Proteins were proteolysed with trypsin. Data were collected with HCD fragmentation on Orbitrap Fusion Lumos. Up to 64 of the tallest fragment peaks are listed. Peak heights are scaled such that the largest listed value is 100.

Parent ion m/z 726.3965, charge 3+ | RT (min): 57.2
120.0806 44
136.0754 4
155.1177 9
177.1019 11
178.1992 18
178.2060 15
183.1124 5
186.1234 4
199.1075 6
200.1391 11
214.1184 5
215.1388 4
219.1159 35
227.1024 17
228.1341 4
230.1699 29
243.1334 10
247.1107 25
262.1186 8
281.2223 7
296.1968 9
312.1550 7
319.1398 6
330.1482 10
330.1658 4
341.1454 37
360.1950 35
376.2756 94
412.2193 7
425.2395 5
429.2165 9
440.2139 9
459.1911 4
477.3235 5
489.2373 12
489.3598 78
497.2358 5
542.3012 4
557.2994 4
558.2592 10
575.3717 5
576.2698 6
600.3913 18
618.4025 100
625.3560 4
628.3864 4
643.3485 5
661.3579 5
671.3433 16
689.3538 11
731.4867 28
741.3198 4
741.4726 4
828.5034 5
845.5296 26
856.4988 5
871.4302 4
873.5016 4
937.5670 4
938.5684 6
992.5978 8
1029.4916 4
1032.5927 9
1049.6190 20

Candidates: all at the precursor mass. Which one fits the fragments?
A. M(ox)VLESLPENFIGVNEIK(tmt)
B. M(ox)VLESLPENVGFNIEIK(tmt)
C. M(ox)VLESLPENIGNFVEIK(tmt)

Candidate B. Counting the matched b and y ions gives 9 for A, 13 for B and 9 for C.

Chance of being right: 0.99
Marked peaks: 618.40 y3, 376.28 y1, 489.36 y2, 120.08 imm F, 341.15 int PEN, 219.12 a2, 360.20 b3, 230.17 cleaved tag, 731.49 y4, 845.53 y5, 247.11 b2, 1049.62 y7, 600.39 y3-18, 227.10 int PE, 671.34 b6-18, 489.24 b4, 689.35 b6, 200.14 int NI-28, 243.13 int LE, 558.26 b5-18, 440.21 int PENV, 296.20 b3-64, 1032.59 y7-17, 992.60 y6, 262.12 int FN, 312.16 int LES-18, 319.14 int GFN, 576.27 b5, 199.11 int PE-28, 183.11 b2-64, 425.24 b4-64, 661.36 a6, 828.50 y5-17, 214.12 int NV, 497.24 int PENVG, 228.13 int NI, 186.12 int NV-28, 215.14 int LE-28, 625.36 b6-64, 330.17 int LES, 1029.49 b9